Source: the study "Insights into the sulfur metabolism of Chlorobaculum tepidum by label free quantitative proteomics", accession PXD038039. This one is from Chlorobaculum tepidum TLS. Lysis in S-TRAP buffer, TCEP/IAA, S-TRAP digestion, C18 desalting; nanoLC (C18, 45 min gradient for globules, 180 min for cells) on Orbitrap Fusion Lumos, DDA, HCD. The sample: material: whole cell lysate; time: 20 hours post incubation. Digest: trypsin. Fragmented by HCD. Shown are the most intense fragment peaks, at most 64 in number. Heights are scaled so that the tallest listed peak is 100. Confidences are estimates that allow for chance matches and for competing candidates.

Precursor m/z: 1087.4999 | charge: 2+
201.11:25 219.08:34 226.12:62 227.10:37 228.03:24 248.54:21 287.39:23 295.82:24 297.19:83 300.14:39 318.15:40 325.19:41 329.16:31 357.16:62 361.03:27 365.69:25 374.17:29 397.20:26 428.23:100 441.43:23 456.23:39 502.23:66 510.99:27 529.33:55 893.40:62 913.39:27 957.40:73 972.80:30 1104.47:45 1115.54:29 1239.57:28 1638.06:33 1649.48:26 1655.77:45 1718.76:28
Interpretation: MPAGVPEFQIFPSM(+15.99)SDYNK - fairly high
Formula: C98H144N22O30S2
Calculated mass: 2172.9860 Da
Share of listed intensity explained: 51%
Bond coverage: 5 of 18
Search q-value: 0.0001
Source protein: Signal peptidase I (lepB, Q8KCH1)
Protein's organism: Chlorobaculum tepidum
Residues whose order the peaks leave open: M1-A3, P6-I10, P12-K19
Assigned peaks: a5 (428.23); y8 (957.40); internal-PEFQ (502.23); b4 (357.16); y8-CH4SO (893.40); internal-PAG (226.12); y9 (1104.47); internal-PAGV (325.19); b5 (456.23); b3 (300.14); a4 (329.16); internal-PEF (374.17); y14 (1718.76); a2 (201.11)